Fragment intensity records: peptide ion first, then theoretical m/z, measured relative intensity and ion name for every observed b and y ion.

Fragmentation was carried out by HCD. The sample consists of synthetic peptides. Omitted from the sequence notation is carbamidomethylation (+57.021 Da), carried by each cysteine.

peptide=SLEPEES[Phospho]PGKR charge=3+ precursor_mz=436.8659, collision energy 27
175.119 : 19 "y1" | 201.123 : 64 "b2" | 229.148 : 4 "y4(2+)" | 303.214 : 2 "y2"
330.166 : 10 "b3" | 360.235 : 4 "y3" | 377.168 : 2 "y6(2+)" | 427.219 : 2 "b4"
457.288 : 31 "y4" | 490.216 : 100 "y8(2+)" | 624.286 : 7 "y5" | 753.329 : 6 "y6"
882.372 : 4 "y7"

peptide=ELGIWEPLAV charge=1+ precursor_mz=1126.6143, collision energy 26
399.260 : 100 "y4" | 413.239 : 14 "b4" | 528.303 : 18 "y5" | 599.319 : 27 "b5"
714.382 : 8 "y6" | 728.361 : 66 "b6" | 938.498 : 13 "b8" | 1009.535 : 34 "b9"

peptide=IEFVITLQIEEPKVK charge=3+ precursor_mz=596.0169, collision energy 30
147.113 : 17 "y1" | 243.134 : 100 "b2" | 246.181 : 9 "y2" | 390.202 : 26 "b3"
421.753 : 3 "y7(2+)" | 471.329 : 48 "y4" | 485.782 : 3 "y8(2+)" | 489.271 : 16 "b4"
542.324 : 15 "y9(2+)" | 592.848 : 29 "y10(2+)" | 600.372 : 18 "y5" | 602.355 : 3 "b5"
649.390 : 43 "y11(2+)" | 698.924 : 11 "y12(2+)" | 703.403 : 8 "b6" | 729.414 : 47 "y6"
772.458 : 59 "y13(2+)" | 836.980 : 24 "y14(2+)" | 842.498 : 63 "y7" | 970.557 : 56 "y8"
1083.641 : 26 "y9" | 1184.688 : 36 "y10" | 1297.773 : 17 "y11"

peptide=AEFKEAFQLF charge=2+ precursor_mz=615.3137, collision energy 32
166.086 : 100 "y1" | 201.087 : 59 "b2" | 279.170 : 59 "y2" | 476.250 : 29 "b4"
605.293 : 25 "b5" | 676.330 : 49 "b6" | 823.398 : 71 "b7" | 951.457 : 51 "b8"

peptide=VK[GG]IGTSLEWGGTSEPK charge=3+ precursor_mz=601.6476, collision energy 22
147.113 : 2 "y1" | 187.108 : 1 "y3(2+)" | 244.166 : 19 "y2" | 342.214 : 8 "b2"
373.208 : 3 "y3" | 407.245 : 4 "b7(2+)" | 431.209 : 42 "y8(2+)" | 455.298 : 6 "b3"
460.240 : 5 "y4" | 471.766 : 15 "b8(2+)" | 495.730 : 4 "y9(2+)" | 552.272 : 2 "y10(2+)"
561.288 : 6 "y5" | 564.806 : 14 "b9(2+)" | 593.317 : 14 "b10(2+)" | 613.367 : 4 "b5"
618.309 : 34 "y6" | 621.828 : 1 "b11(2+)" | 672.351 : 2 "b12(2+)" | 675.331 : 100 "y7"
700.399 : 22 "b6" | 731.365 : 4 "y14(2+)" | 780.389 : 3 "b14(2+)" | 813.483 : 25 "b7"
861.410 : 57 "y8" | 942.525 : 67 "b8" | 990.453 : 15 "y9" | 1128.605 : 1 "b9"

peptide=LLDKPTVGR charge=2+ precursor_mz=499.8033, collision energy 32
175.119 : 5 "y1" | 227.175 : 8 "b2" | 232.140 : 2 "y2" | 265.158 : 3 "y5(2+)"
329.206 : 9 "y6(2+)" | 331.209 : 1 "y3" | 342.202 : 6 "b3" | 386.719 : 7 "y7(2+)"
432.257 : 4 "y4" | 443.261 : 14 "y8(2+)" | 529.309 : 100 "y5" | 657.404 : 21 "y6"
772.431 : 45 "y7" | 885.515 : 5 "y8"